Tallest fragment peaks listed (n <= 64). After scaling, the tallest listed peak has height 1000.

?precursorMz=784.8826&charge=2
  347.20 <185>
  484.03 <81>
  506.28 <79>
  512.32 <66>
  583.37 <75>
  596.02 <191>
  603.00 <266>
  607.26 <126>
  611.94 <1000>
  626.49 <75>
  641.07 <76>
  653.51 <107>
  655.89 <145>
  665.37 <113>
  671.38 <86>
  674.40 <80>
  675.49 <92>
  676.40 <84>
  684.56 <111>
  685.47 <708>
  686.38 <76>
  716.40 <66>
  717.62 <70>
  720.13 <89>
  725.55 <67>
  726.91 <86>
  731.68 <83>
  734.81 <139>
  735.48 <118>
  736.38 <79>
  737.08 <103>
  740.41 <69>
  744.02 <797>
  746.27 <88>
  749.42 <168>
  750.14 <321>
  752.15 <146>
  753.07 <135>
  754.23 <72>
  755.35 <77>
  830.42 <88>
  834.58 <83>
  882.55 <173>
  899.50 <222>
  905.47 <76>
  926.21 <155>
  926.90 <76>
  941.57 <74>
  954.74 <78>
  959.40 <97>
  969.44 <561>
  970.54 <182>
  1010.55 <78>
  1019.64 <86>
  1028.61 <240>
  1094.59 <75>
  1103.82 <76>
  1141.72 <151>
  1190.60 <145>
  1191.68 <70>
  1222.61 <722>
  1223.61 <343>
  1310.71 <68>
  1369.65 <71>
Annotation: b(3) 347.20 | y(4) 506.28 | b(6)-NH3 583.37 | y(11)-H2O++ 603.00 | y(5) 607.26 | y(11)++ 611.94 | y(12)++ 685.47 | y(6) 735.48 | b(8) 834.58 | y(7) 882.55 | y(8) 969.44 | y(8) iso1 970.54 | y(11) 1222.61 | y(11) iso1 1223.61 | y(12) 1369.65
Suggested sequence: QAFPGVSFQTSM[+15.9949]PR, probability 0.99
Modified residues: oxidation on M12
Chemical formula: C69H105N19O21S
Calculated monoisotopic mass: 1567.7453 Da
Matched intensity: 44%
Bond coverage: 7 of 13
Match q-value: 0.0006
Neutral mass: 1567.751 Da
Order not fixed by the main ion series: Q1-A2, P4-V6, S11-R14

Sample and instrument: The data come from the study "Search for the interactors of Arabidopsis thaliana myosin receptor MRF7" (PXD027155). Taxon: Arabidopsis thaliana. Recorded for this sample: strain: Col-0; material: whole seedlings; genotype: overexpression of GFP-ΔMRF7 (lacking DUF593); treatment: GFP-Trap pull-down; time: 2 weeks; medium: half-strength MS agar; extract: GFP-Trap co-immunoprecipitate, in-gel trypsin digest. Protein digestion was performed with trypsin. Fragmentation was carried out by CID, with LTQ Orbitrap Velos as the instrument. Fragments were measured at unit resolution, so match them within 0.5 m/z.